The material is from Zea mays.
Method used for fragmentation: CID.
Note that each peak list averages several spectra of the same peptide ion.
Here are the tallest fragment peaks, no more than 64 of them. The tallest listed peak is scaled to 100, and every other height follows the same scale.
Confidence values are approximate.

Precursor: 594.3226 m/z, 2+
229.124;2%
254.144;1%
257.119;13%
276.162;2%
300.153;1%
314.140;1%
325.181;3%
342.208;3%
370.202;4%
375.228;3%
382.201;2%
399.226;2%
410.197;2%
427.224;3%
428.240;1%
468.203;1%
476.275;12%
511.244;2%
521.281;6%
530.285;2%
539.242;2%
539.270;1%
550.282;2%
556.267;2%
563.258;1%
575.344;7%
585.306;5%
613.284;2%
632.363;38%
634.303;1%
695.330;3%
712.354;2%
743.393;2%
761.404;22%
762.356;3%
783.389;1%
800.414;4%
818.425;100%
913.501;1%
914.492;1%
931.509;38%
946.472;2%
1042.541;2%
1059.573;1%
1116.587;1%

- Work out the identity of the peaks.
  - 276.162: y2
- 375.228: y3
- 476.275: y4
- 575.344: y5
- 632.363: y6
- 761.404: y7
- 818.425: y8
- 931.509: y9
- 1059.573: y10
- 530.285: y10++
- 1116.587: y11
- 257.119: b3
- 370.202: b4
- 427.224: b5
- 556.267: b6
- 613.284: b7
- 712.354: b8
- 743.393: y7-H2O
- 800.414: y8-H2O
- 913.501: y9-H2O
- 914.492: y9-NH3
- 1042.541: y10-NH3
- 521.281: y10-H2O++
- 550.282: y11-NH3++
- 410.197: b5-NH3
- 539.242: b6-NH3
- 695.330: b8-NH3
- 229.124: a3
- 342.208: a4
- 399.226: a5
- 585.306: precursor-H2O++
- 300.153: internal-LGE

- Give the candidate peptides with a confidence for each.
  1) AGQLGEGVTVTR: 0.99